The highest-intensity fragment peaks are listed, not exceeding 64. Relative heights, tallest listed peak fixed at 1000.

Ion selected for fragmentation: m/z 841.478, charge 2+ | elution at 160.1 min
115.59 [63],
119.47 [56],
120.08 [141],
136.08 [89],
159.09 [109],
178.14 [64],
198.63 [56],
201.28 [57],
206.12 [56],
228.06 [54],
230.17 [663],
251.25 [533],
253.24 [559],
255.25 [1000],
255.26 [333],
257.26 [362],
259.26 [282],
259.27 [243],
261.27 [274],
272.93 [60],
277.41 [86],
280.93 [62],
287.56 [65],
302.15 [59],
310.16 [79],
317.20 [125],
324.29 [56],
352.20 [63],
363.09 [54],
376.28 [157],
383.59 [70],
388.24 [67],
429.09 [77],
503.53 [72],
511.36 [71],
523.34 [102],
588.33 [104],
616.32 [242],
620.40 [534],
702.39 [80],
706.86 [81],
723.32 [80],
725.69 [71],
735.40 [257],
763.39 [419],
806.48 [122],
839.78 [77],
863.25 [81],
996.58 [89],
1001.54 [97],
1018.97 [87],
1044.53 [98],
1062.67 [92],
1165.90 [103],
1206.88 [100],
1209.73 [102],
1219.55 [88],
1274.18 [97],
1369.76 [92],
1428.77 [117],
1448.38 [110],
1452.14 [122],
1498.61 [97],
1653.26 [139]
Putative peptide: [+229.1629]-SANNFLWPFK[+229.1629], probability 99%
Mods: a TMT 6/10/11-plex tag on the N-terminus and a TMT 6/10/11-plex tag on K10; Formula: C76[13C]8H122N16[15N]2O18; Theoretical neutral mass: 1680.9394 Da; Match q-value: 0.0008; From protein: Large ribosomal subunit protein uL30 (A0A3Q2CRE4); Protein positions: 200-209; Organism: Cyprinodon variegatus
Annotated peaks:
whole tag: 230.17
y3: 620.40
b5: 763.39
a5: 735.40
b4: 616.32
y1: 376.28
imm. F: 120.08
b1: 317.20
y4: 806.48
imm. W: 159.09
a4: 588.33
y2: 523.34
b2: 388.24

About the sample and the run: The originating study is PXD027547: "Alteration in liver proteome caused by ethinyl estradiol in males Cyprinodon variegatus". Derived from Cyprinodon variegatus. Recorded for this sample: run type: fraction series; material: liver; sex: male; TMT mix: 5 ethinyl estradiol 100 ng/L pools and 5 solvent control (DMSO) pools; time: 7 days exposure. Peptides were produced with trypsin as the protease. The data come from LTQ Orbitrap Elite.